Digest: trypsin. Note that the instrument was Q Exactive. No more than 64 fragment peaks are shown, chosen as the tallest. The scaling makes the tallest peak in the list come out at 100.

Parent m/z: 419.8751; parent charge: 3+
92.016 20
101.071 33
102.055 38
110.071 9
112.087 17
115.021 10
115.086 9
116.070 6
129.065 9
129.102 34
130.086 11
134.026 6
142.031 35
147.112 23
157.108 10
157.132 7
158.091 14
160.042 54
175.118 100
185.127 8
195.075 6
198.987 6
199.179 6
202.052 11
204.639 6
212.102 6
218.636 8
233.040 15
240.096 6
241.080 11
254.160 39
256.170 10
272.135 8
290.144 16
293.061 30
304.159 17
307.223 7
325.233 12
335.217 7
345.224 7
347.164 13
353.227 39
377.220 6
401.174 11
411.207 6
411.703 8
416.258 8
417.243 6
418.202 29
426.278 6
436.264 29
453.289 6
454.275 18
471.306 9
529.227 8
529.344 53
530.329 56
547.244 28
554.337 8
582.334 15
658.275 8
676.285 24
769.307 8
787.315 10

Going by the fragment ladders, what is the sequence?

Given a precursor m/z of 419.8751 and a charge of 3+, the neutral mass equals 1256.603 Da.

The y-ion series, read from the C-terminus, with a start of 19.018 (water plus a proton):
y1 175.118: +156.100 = R
y2 290.144: +115.026 = D
y3 418.202: +128.058 = Q
y4 547.244: +129.042 = E
y5 676.285: +129.041 = E
Last y ion to whole peptide (MH+): 581.33 = a stretch that the mass alone does not identify

b ions read from the N-terminal end; the starting point is a proton (1.007):
b2 254.160: +253.153 = possibly P + R (order not shown)
b3 353.227: +99.067 = V
b4 454.275: +101.048 = T
b5 582.334: +128.059 = Q

Sequence with mass gaps: [gap 253.153]VTQEEQDR.

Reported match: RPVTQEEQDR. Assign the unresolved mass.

253.153: RP, 253.154 by calculation
Calculated mass 1256.611 Da; observed 1256.603 Da.

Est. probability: 0.99
Peak labels:
| m/z | ion |
|---|---|
| 101.071 | Imm-Q |
| 102.055 | Imm-E |
| 112.087 | Imm-R-NH3 |
| 157.108 | y1-H2O |
| 158.091 | y1-NH3 |
| 175.118 | y1 |
| 218.636 | b4-H2O++ |
| 254.160 | b2 |
| 272.135 | y2-H2O |
| 290.144 | y2 |
| 325.233 | a3 |
| 335.217 | b3-H2O |
| 353.227 | b3 |
| 401.174 | y3-NH3 |
| 411.703 | b7-H2O++ |
| 418.202 | y3 |
| 426.278 | a4 |
| 436.264 | b4-H2O |
| 454.275 | b4 |
| 547.244 | y4 |
| 554.337 | a5 |
| 582.334 | b5 |
| 658.275 | y5-H2O |
| 676.285 | y5 |
| 787.315 | y6-NH3 |